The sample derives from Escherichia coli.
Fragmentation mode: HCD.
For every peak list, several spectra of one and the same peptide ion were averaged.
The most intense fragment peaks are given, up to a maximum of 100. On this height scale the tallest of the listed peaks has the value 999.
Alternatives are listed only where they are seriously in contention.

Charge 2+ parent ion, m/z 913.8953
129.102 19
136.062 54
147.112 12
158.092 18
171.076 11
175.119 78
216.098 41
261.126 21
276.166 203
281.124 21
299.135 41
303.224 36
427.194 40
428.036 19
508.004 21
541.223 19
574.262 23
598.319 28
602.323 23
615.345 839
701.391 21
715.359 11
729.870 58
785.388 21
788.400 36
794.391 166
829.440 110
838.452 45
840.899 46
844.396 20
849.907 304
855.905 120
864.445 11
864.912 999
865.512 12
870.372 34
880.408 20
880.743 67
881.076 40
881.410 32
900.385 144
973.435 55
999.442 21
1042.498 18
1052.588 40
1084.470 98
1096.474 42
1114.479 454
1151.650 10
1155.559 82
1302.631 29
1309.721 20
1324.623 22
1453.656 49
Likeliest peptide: DNQS(+79.97)AVT(+79.97)IHVLQGER
Match confidence: good
Modified residues: phosphorylation on S4 and phosphorylation on T7
Explained intensity: 25%
Taxon: Escherichia coli
Residues the ladder does not order: D1-S4, A5-I8, L11-E14
What each peak is:
| m/z | ion |
|---|---|
| 158.092 | y1-NH3 |
| 175.119 | y1 |
| 602.323 | y5 |
| 701.391 | y6 |
| 838.452 | y7 |
| 864.912 | precursor-H3PO4++ |
| 1302.631 | y11 |